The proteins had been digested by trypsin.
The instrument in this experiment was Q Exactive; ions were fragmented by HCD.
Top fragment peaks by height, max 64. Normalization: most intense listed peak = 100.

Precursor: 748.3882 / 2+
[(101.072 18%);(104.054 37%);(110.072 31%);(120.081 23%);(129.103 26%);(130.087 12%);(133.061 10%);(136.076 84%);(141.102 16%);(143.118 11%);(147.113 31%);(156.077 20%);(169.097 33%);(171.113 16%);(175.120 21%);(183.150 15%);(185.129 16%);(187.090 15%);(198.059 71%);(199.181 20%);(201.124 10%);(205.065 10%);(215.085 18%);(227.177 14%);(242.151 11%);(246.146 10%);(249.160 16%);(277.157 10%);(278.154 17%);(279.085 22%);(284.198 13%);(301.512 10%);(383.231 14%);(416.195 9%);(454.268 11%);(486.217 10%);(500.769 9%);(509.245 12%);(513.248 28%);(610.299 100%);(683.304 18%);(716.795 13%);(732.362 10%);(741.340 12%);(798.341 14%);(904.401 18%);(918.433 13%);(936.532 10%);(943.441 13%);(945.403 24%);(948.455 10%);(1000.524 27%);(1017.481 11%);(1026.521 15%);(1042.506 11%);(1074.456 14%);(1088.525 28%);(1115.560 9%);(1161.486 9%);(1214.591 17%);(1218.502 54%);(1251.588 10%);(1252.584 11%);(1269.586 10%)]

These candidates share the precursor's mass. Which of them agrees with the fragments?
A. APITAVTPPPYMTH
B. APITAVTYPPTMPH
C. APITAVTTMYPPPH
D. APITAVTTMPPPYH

Result: D, APITAVTTMPPPYH. The matched b and y ions number 7 for A, 7 for B, 9 for C and 11 for D.

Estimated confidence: very high
What each peak is:
156.077 y1
416.195 y3
513.248 y4
610.299 y5
741.340 y6
943.441 y8
1042.506 y9
1214.591 y11
169.097 b2
383.231 b4
454.268 b5
141.102 a2
104.054 immonium M
110.072 immonium H
136.076 immonium Y